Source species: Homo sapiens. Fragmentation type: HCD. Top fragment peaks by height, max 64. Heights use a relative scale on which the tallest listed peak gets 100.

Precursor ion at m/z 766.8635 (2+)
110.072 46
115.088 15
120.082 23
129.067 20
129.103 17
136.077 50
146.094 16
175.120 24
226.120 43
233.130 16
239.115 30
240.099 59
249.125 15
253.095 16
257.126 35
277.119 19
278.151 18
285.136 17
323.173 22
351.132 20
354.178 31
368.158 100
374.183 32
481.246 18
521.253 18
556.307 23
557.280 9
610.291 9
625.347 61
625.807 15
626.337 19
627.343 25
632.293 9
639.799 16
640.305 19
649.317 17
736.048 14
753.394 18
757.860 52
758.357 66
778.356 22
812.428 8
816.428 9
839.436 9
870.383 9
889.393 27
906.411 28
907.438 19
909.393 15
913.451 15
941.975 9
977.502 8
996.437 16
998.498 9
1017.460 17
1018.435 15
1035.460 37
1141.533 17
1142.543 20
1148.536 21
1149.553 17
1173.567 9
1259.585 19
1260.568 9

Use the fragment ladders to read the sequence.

The precursor sits at m/z 766.8635 with charge 2+, so the neutral mass is 1531.712 Da.

Starting from water plus a proton (19.018), the y series reads from the C-terminus:
y? 374.183: +355.165 = residues left unassigned
y? 521.253: +147.070 = F
y? 649.317: +128.064 = Q
y? 778.356: +129.039 = E
y? 906.411: +128.055 = Q
y? 1035.460: +129.049 = E
y? 1148.536: +113.076 = L/I
Final y -> MH+: 384.18 = residues left unassigned

These steps get as far as [gap 384.18]LEQEQF[gap 355.165], leaving the gaps open. I and L are not distinguished.

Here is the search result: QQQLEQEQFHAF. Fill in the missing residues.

Gap 384.18 -> QQQ (384.176)
Gap 355.165 -> HAF (355.164)
Calculated mass 1531.706 Da; observed 1531.712 Da.

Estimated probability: 99%
Fragment matches: 110.072 is imm(H), 120.082 is imm(F), 239.115 is b2-H2O, 240.099 is b2-NH3, 257.126 is b2, 285.136 is internal FH, 368.158 is b3-NH3, 374.183 is y3, 481.246 is b4-NH3, 521.253 is y4, 610.291 is b5-NH3, 632.293 is y5-NH3, 639.799 is b10-H2O^2+, 640.305 is b10-H2O^2+ 13C, 649.317 is y5, 757.860 is precursor-H2O^2+, 758.357 is precursor-NH3^2+, 778.356 is y6, 889.393 is y7-NH3, 906.411 is y7, 1017.460 is y8-H2O, 1018.435 is y8-NH3, 1035.460 is y8, 1141.533 is b9-H2O, 1142.543 is b9-H2O 13C, 1148.536 is y9, 1259.585 is y10-NH3